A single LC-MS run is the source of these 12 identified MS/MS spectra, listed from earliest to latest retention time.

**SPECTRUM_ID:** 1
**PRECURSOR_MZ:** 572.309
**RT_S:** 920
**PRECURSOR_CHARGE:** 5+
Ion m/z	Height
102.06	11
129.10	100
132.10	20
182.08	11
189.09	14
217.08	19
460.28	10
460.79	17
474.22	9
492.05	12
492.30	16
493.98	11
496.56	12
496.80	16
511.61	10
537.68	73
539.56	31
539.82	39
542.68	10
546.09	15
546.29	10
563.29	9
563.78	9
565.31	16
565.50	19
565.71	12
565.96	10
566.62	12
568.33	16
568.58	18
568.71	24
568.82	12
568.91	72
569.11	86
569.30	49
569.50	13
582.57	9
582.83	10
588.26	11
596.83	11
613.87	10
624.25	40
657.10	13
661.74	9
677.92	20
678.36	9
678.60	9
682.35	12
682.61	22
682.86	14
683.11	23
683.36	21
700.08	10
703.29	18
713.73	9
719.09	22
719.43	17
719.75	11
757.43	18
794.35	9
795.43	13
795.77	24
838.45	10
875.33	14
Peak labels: [(569.11, "p-NH3⁵⁺+i"), (537.68, "y(14)³⁺"), (568.91, "p-NH3⁵⁺"), (569.30, "p-NH3⁵⁺+2i"), (624.25, "b(12)²⁺"), (568.71, "p-H2O⁵⁺"), (795.77, "y(22)³⁺+i"), (719.09, "y(19)³⁺"), (132.10, "y(1)"), (677.92, "y(12)²⁺"), (757.43, "y(20)³⁺"), (703.29, "b(7)"), (875.33, "b(9)"), (569.50, "p-NH3⁵⁺+3i"), (795.43, "y(22)³⁺"), (102.06, "imm(E)"), (588.26, "b(6)"), (613.87, "y(11)²⁺"), (838.45, "y(23)³⁺"), (700.08, "y(18)³⁺"), (661.74, "y(17)³⁺"), (474.22, "b(4)")]
Putative peptide: KSEEGGDGDEKDKKKANLPKKEKSVL - 90%

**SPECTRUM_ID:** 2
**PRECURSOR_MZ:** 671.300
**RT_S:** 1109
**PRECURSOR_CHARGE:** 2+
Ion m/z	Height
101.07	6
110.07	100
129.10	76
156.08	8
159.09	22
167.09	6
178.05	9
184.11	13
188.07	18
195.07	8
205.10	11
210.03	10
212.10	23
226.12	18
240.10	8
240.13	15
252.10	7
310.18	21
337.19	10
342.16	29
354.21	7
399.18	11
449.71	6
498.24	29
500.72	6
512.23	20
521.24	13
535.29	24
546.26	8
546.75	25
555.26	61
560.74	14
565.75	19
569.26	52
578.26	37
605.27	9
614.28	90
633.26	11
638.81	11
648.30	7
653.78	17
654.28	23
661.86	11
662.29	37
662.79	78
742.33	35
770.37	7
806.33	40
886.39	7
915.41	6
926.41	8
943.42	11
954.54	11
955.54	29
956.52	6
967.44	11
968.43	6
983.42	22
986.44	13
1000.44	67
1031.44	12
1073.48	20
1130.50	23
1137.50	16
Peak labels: [(110.07, "imm(H)"), (662.79, "p-NH3²⁺"), (1000.44, "b(11)"), (569.26, "b(12)²⁺"), (662.29, "p-H2O²⁺"), (342.16, "y(2)"), (1130.50, "y(11)"), (212.10, "b(2)"), (159.09, "imm(W)"), (983.42, "b(11)-NH3"), (1073.48, "y(10)"), (565.75, "y(11)²⁺"), (1137.50, "b(12)"), (560.74, "b(12)-NH3²⁺"), (986.44, "y(9)"), (184.11, "a(2)"), (943.42, "b(10)"), (205.10, "y(1)"), (399.18, "y(3)"), (605.27, "y(12)-H2O²⁺"), (252.10, "b(3)-NH3"), (770.37, "y(7)"), (968.43, "y(9)-H2O")]
Putative peptide: NPGSSERGSAGHW - 98%

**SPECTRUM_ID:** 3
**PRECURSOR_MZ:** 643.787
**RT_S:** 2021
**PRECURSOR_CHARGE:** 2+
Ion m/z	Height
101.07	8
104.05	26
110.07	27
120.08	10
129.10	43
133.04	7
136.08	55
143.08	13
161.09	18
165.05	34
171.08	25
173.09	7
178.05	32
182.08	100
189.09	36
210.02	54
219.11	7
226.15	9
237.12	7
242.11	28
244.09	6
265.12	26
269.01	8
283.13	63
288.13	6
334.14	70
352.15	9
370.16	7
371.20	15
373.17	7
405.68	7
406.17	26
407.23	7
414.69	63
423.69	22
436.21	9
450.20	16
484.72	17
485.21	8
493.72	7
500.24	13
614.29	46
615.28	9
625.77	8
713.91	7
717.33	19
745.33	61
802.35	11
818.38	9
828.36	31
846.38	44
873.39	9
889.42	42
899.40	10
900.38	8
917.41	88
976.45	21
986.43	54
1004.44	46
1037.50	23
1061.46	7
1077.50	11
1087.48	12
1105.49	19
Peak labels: [(182.08, "y(1)"), (917.41, "b(8)"), (283.13, "y(2)"), (414.69, "b(7)-H2O²⁺"), (745.33, "b(6)"), (136.08, "imm(Y)"), (986.43, "b(9)-H2O"), (614.29, "b(5)"), (1004.44, "b(9)"), (846.38, "b(7)"), (889.42, "a(8)"), (189.09, "ST internal"), (828.36, "b(7)-H2O"), (265.12, "y(2)-H2O"), (104.05, "imm(M)"), (171.08, "ST-H2O internal"), (423.69, "b(7)²⁺"), (976.45, "a(9)"), (1105.49, "b(10)"), (717.33, "a(6)"), (161.09, "ST-CO internal"), (450.20, "b(8)-H2O²⁺"), (371.20, "b(3)"), (500.24, "b(4)"), (1087.48, "b(10)-H2O"), (1077.50, "a(10)"), (899.40, "b(8)-H2O"), (352.15, "y(3)-H2O"), (818.38, "a(7)"), (900.38, "b(8)-NH3"), (370.16, "y(3)"), (493.72, "b(9)-H2O²⁺"), (373.17, "b(6)²⁺"), (173.09, "TA internal"), (244.09, "EN internal")]
Putative peptide: RVDENMTASTY - 99%

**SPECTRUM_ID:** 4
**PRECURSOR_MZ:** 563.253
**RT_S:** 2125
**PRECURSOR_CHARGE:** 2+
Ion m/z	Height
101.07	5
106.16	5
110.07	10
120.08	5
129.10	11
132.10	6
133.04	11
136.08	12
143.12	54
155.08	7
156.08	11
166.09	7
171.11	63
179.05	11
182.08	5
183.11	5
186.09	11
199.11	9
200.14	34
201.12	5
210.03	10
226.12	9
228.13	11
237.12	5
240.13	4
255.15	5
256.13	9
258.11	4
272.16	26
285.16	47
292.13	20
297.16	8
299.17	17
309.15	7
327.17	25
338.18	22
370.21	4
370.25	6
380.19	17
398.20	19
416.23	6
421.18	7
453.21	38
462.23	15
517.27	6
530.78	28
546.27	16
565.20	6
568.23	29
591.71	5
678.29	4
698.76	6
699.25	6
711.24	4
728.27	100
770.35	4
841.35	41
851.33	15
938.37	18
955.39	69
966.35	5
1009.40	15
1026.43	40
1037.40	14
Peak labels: [(728.27, "y(5)"), (955.39, "y(7)"), (171.11, "b(2)"), (143.12, "a(2)"), (285.16, "b(3)"), (841.35, "y(6)"), (1026.43, "y(8)"), (453.21, "y(3)"), (200.14, "NL-CO internal"), (568.23, "y(4)"), (338.18, "y(2)"), (938.37, "y(7)-NH3"), (299.17, "ANL internal"), (1009.40, "y(8)-NH3"), (136.08, "imm(Y)"), (133.04, "imm(C(cam))"), (228.13, "NL internal"), (186.09, "AN internal"), (421.18, "y(6)²⁺"), (182.08, "y(1)"), (711.24, "y(5)-NH3")]
Putative peptide: VANLC[Carbamidomethyl]DDRY - 99%

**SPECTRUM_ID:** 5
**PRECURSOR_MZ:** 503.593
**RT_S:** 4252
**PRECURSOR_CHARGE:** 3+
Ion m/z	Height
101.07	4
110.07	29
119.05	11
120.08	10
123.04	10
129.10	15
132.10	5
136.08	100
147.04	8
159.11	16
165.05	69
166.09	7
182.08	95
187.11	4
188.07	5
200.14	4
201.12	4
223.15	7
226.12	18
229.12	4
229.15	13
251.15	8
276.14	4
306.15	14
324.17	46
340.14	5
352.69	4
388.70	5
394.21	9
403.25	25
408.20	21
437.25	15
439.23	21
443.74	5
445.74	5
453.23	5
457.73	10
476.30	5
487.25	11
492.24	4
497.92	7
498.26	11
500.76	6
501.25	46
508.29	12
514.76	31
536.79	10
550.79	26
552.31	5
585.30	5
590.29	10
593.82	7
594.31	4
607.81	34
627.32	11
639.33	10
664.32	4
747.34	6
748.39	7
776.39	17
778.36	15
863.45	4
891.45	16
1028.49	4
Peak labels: [(136.08, "imm(Y)"), (182.08, "y(1)"), (501.25, "b(9)²⁺"), (324.17, "b(3)"), (607.81, "b(11)²⁺"), (110.07, "imm(H)"), (550.79, "b(10)²⁺"), (439.23, "PQVN internal"), (226.12, "PQ internal"), (776.39, "b(7)"), (159.11, "a(2)"), (437.25, "b(4)"), (306.15, "b(3)-H2O"), (508.29, "b(5)"), (639.33, "b(6)"), (251.15, "HI internal"), (748.39, "a(7)"), (223.15, "HI-CO internal"), (453.23, "HIAM internal"), (388.70, "b(7)²⁺"), (552.31, "PQVNI internal"), (340.14, "AMH internal"), (101.07, "imm(Q)"), (492.24, "b(9)-H2O²⁺"), (187.11, "b(2)")]
Putative peptide: SVHIAMHPQVNIY - 99%

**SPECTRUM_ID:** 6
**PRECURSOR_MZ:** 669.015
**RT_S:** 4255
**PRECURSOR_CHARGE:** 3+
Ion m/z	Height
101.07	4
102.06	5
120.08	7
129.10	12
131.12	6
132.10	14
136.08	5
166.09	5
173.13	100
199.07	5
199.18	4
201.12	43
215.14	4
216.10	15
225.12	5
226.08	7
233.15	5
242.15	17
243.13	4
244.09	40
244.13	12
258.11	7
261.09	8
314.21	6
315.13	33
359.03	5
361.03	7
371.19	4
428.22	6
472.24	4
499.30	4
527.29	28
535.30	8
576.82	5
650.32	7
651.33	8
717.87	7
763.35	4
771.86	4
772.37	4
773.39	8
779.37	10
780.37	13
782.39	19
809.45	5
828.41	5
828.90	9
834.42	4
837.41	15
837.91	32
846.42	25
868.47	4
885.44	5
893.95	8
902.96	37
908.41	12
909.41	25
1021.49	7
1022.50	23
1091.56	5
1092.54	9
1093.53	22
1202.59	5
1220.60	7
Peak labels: [(173.13, "a(2)"), (201.12, "b(2)"), (902.96, "y(16)²⁺"), (837.91, "y(15)-NH3²⁺"), (846.42, "y(15)²⁺"), (782.39, "y(14)²⁺"), (242.15, "IQ internal"), (837.41, "y(15)-H2O²⁺"), (216.10, "GTG internal"), (132.10, "y(1)"), (773.39, "y(14)-H2O²⁺"), (893.95, "y(16)-H2O²⁺"), (258.11, "QE internal"), (1220.60, "y(11)"), (717.87, "y(13)²⁺"), (314.21, "b(3)"), (225.12, "IE-H2O internal"), (1202.59, "y(11)-H2O"), (102.06, "imm(E)"), (233.15, "y(2)"), (1091.56, "y(10)"), (243.13, "IE internal"), (371.19, "IQE internal"), (215.14, "y(2)-H2O"), (834.42, "y(8)"), (472.24, "IQET internal"), (101.07, "imm(Q)")]
Putative peptide: SLIQETIEEKKEEGTGTL - 99%
Apparently also in the isolation window: NEALEEDAARAF (2+, m/z 668.31): y(1) 166.09, b(2) 244.09, b(3) 315.13, y(5) 535.30, y(6) 650.32, y(7) 779.37, y(8) 908.41, y(9) 1021.49

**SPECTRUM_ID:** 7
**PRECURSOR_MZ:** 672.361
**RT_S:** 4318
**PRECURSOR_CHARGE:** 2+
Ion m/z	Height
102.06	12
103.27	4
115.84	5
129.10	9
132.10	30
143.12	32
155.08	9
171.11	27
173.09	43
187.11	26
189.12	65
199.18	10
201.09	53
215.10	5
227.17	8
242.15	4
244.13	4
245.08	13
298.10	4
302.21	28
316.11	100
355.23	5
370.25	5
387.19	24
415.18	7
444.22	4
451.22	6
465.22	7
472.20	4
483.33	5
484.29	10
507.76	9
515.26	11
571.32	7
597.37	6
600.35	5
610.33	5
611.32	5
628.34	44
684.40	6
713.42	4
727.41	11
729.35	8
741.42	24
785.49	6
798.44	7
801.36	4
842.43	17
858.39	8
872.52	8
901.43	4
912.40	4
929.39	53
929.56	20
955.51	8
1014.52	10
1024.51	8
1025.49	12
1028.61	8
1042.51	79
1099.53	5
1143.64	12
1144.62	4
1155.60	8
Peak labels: [(316.11, "b(3)"), (1042.51, "b(11)"), (189.12, "y(2)"), (201.09, "b(2)"), (173.09, "a(2)"), (132.10, "y(1)"), (302.21, "y(3)"), (171.11, "y(2)-H2O"), (187.11, "DV-CO internal"), (387.19, "a(4)"), (245.08, "ED internal"), (1025.49, "b(11)-NH3"), (102.06, "imm(E)"), (1143.64, "y(12)"), (199.18, "II-CO internal"), (1014.52, "a(11)"), (872.52, "y(9)"), (1155.60, "b(12)"), (1028.61, "y(11)"), (858.39, "b(9)"), (1024.51, "b(11)-H2O"), (227.17, "II internal"), (415.18, "b(4)"), (465.22, "b(10)²⁺"), (785.49, "y(8)"), (370.25, "KGAI internal"), (215.10, "DV internal"), (355.23, "GAII internal"), (298.10, "b(3)-H2O"), (472.20, "b(5)"), (242.15, "GAI internal"), (912.40, "b(10)-NH3"), (244.13, "VGS internal")]
Putative peptide: AEDVGSNKGAIIGL - 99%

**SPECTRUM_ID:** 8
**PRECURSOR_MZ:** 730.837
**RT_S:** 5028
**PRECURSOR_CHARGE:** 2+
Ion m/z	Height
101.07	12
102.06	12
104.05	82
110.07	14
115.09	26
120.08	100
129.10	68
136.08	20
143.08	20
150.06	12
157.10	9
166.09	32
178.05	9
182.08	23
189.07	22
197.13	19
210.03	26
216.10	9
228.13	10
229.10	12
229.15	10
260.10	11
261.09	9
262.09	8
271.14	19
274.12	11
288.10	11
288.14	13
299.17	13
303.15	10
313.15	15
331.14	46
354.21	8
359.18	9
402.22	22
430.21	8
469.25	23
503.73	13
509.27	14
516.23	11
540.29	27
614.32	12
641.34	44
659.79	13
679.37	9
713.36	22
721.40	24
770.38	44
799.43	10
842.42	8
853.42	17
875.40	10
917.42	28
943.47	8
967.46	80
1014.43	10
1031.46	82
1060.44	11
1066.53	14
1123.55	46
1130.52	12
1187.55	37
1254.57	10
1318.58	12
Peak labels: [(120.08, "imm(F)"), (104.05, "imm(M)"), (1031.46, "y(8)"), (967.46, "y(8)-CH4SO"), (129.10, "GV-CO internal"), (331.14, "b(4)"), (1123.55, "y(10)-CH4SO"), (641.34, "y(5)"), (770.38, "y(6)"), (1187.55, "y(10)"), (166.09, "y(1)"), (917.42, "y(7)"), (540.29, "y(4)"), (115.09, "a(2)"), (469.25, "y(3)"), (189.07, "MG internal"), (402.22, "a(5)"), (143.08, "b(2)"), (271.14, "GVN internal"), (853.42, "y(7)-CH4SO"), (313.15, "y(2)"), (1066.53, "y(9)-CH4SO"), (659.79, "y(11)²⁺"), (288.14, "MGV internal"), (102.06, "imm(E)"), (1318.58, "y(11)"), (1130.52, "y(9)"), (260.10, "AMG internal"), (516.23, "y(8)²⁺"), (274.12, "b(3)"), (1014.43, "y(8)-NH3"), (303.15, "a(4)"), (359.18, "AMGV internal"), (157.10, "GV internal"), (262.09, "NM[Oxidation] internal"), (430.21, "b(5)")]
Putative peptide: AAMGVNM[Oxidation]ETARFF - 99%

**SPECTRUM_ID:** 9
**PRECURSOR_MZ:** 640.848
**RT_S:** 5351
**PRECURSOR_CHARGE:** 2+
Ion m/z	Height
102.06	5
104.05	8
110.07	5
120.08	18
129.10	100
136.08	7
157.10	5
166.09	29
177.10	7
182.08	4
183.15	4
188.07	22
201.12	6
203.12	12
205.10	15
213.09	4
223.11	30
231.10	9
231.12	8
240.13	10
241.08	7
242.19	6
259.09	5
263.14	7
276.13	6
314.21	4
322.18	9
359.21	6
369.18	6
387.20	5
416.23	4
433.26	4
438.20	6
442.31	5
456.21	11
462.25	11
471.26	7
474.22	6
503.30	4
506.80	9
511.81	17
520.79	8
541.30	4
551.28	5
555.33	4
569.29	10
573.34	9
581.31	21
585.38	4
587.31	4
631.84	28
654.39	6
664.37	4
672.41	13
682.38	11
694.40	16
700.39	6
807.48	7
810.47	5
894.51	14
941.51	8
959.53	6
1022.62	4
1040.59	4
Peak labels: [(129.10, "VG-CO internal"), (223.11, "y(2)"), (166.09, "y(1)"), (631.84, "p-H2O²⁺"), (581.31, "y(5)"), (120.08, "imm(F)"), (511.81, "y(9)²⁺"), (694.40, "y(6)"), (205.10, "y(2)-H2O"), (894.51, "y(8)"), (203.12, "MV-CO internal"), (456.21, "b(4)-H2O"), (682.38, "b(6)-H2O"), (569.29, "b(5)-H2O"), (322.18, "y(3)"), (231.10, "a(2)"), (941.51, "b(8)-H2O"), (231.12, "MV internal"), (520.79, "b(9)-H2O²⁺"), (104.05, "imm(M)"), (471.26, "b(8)-H2O²⁺"), (807.48, "y(7)"), (241.08, "b(2)-H2O"), (359.21, "KMV internal"), (201.12, "SI internal"), (242.19, "IK internal"), (700.39, "b(6)"), (369.18, "b(3)-H2O"), (959.53, "b(8)"), (474.22, "b(4)"), (102.06, "a(1)"), (810.47, "b(7)-H2O"), (157.10, "VG internal"), (259.09, "b(2)"), (416.23, "KMVG internal"), (1040.59, "b(9)-H2O"), (314.21, "SII internal"), (587.31, "b(5)"), (503.30, "y(9)-NH3²⁺")]
Putative peptide: EEKSIIKMVGF - 99%

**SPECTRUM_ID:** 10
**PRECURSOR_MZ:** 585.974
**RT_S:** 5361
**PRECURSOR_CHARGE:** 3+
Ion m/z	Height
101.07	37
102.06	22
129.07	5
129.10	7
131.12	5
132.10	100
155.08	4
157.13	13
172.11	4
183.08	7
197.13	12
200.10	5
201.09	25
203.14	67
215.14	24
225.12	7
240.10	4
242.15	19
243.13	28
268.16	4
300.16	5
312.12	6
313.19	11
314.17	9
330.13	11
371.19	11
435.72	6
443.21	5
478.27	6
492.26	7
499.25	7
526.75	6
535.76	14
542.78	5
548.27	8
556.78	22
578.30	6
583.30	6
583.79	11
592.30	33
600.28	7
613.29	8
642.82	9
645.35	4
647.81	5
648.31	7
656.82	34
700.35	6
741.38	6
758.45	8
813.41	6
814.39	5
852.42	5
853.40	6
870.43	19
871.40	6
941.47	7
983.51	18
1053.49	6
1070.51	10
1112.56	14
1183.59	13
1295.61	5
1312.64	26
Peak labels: [(132.10, "y(1)"), (203.14, "y(2)"), (101.07, "imm(Q)"), (656.82, "b(11)²⁺"), (592.30, "b(10)²⁺"), (243.13, "b(2)"), (1312.64, "b(11)"), (201.09, "EA internal"), (215.14, "a(2)"), (102.06, "imm(E)"), (556.78, "b(9)²⁺"), (870.43, "b(7)"), (242.15, "IQ internal"), (983.51, "b(8)"), (1112.56, "b(9)"), (1183.59, "b(10)"), (371.19, "b(3)"), (330.13, "EAE internal"), (313.19, "y(3)-H2O"), (583.79, "b(10)-NH3²⁺"), (314.17, "y(3)-NH3"), (613.29, "b(5)"), (548.27, "b(9)-NH3²⁺"), (225.12, "b(2)-H2O"), (648.31, "b(11)-NH3²⁺"), (183.08, "EA-H2O internal"), (499.25, "b(4)"), (492.26, "b(8)²⁺"), (435.72, "b(7)²⁺"), (741.38, "b(6)"), (853.40, "b(7)-NH3"), (312.12, "EAE-H2O internal"), (583.30, "b(10)-H2O²⁺"), (443.21, "EIEA internal"), (647.81, "b(11)-H2O²⁺"), (852.42, "b(7)-H2O"), (1295.61, "b(11)-NH3"), (200.10, "QA internal"), (172.11, "QA-CO internal")]
Putative peptide: LEQQNKEIEAEIQAL - 99%

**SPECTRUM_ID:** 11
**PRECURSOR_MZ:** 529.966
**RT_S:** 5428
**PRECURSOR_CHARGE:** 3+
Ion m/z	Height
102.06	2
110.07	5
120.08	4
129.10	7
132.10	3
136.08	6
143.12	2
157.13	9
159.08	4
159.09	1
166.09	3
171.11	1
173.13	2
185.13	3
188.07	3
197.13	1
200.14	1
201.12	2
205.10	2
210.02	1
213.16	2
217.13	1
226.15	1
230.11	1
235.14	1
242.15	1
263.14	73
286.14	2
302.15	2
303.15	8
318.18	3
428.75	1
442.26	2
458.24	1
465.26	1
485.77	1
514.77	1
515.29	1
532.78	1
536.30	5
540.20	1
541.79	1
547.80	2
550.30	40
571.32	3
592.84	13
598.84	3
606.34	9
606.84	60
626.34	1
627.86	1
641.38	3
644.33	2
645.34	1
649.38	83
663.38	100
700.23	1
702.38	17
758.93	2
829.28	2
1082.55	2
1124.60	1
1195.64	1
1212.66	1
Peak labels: [(663.38, "b(12)²⁺"), (263.14, "y(2)"), (606.84, "b(11)²⁺"), (550.30, "b(10)²⁺"), (702.38, "y(12)²⁺"), (157.13, "a(2)"), (120.08, "imm(F)"), (185.13, "b(2)"), (166.09, "y(1)"), (102.06, "imm(E)"), (143.12, "LG-CO internal"), (286.14, "GVE internal"), (758.93, "y(13)²⁺"), (1082.55, "b(10)-NH3"), (442.26, "b(8)²⁺"), (171.11, "LG internal"), (541.79, "b(10)-NH3²⁺"), (1212.66, "b(11)"), (242.15, "b(3)"), (1195.64, "b(11)-NH3"), (485.77, "b(9)²⁺")]
Putative peptide: ALGVERTRSELLPF - 99%

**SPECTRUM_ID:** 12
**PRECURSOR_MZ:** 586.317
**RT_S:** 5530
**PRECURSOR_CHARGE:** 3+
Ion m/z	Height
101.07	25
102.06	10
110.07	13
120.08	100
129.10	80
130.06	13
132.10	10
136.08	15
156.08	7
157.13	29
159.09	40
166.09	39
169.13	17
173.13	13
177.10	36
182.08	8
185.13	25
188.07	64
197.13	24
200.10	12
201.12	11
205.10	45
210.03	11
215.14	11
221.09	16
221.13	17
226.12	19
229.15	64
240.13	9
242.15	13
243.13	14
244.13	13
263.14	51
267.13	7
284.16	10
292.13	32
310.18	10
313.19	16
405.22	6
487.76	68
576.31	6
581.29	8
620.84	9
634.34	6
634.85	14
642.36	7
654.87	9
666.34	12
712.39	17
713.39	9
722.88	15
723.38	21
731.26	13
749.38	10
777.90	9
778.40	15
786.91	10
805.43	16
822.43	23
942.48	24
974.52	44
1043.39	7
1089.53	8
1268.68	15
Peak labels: [(120.08, "imm(F)"), (487.76, "y(8)²⁺"), (263.14, "y(2)"), (974.52, "y(8)"), (166.09, "y(1)"), (157.13, "a(2)"), (101.07, "imm(Q)"), (185.13, "b(2)"), (822.43, "y(14)²⁺"), (723.38, "y(12)²⁺+i"), (712.39, "PKC[Carbamidomethyl]RGL internal"), (313.19, "b(3)"), (778.40, "y(13)-NH3²⁺"), (722.88, "y(12)²⁺"), (666.34, "y(11)²⁺"), (786.91, "y(13)²⁺"), (102.06, "imm(E)"), (749.38, "y(6)")]
Putative peptide: IAQLELDPKC[Carbamidomethyl]RGLPF - 99%

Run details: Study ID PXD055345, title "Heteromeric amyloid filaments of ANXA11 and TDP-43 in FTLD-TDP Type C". The biological source of the sample is Homo sapiens. The sample was digested using chymotrypsin. The measurements used Q Exactive Plus as the mass spectrometer and HCD for fragmentation.